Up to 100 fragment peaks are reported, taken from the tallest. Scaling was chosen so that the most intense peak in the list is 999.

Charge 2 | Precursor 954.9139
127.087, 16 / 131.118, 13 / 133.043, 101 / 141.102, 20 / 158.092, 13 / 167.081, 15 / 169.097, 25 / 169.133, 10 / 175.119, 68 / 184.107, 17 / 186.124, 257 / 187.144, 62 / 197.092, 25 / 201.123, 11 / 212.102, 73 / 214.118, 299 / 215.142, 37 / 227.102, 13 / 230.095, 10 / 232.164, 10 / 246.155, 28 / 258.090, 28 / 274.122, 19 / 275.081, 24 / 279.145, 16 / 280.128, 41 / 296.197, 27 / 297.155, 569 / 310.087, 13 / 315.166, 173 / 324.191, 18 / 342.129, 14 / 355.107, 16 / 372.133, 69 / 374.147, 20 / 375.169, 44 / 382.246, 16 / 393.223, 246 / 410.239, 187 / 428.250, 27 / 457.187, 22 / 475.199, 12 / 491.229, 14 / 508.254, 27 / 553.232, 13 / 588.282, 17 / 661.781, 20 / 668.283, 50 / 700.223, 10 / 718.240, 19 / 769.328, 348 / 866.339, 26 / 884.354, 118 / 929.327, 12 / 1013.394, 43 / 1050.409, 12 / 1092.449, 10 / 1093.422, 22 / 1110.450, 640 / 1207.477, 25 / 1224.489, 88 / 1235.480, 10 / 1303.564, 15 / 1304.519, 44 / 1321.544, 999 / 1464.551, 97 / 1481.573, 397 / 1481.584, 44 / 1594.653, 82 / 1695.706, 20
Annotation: 133.043 immonium C(cam) | 158.092 y1-NH3+ | 175.119 y1+ | 184.107 int. PN-CO | 186.124 a2+ | 197.092 b2-NH3+ | 201.123 int. VT | 212.102 int. PN | 214.118 b2+ | 227.102 int. PE | 230.095 int. C(+57.02)P-CO | 246.155 y2+ | 258.090 int. C(+57.02)P | 274.122 int. IC(+57.02) | 297.155 b3-H2O+ | 315.166 b3+ | 342.129 int. PED | 372.133 int. C(+57.02)PN | 375.169 int. TIC(+57.02) | 393.223 y3+ | 410.239 b4-H2O+ | 428.250 b4+ | 491.229 y4-NH3+ | 508.254 y4+ | 588.282 b5+ | 668.283 y5+ | 769.328 y6+ | 866.339 y7-H2O+ | 884.354 y7+ | 1013.394 y8+ | 1092.449 y9-H2O+ | 1093.422 y9-NH3+ | 1110.450 y9+ | 1207.477 y10-NH3+ | 1224.489 y10+ | 1304.519 y11-NH3+ | 1321.544 y11+ | 1464.551 y12-NH3+ | 1481.573 y12+ | 1594.653 y13+ | 1695.706 y14+
Proposed peptides:
  NVTIC(+57.02)PNPEDTC(+57.02)DFAR | 60%
  NVTLC(+57.02)PNPEDTC(+57.02)DFAR | 35%
The sequence fits with Ile and with Leu.
Observed mass: 1907.813 Da

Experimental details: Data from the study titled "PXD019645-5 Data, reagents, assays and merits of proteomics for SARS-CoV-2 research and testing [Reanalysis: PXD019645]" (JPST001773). Proteins were proteolysed with trypsin. Tandem mass spectra were obtained on Orbitrap Fusion Lumos.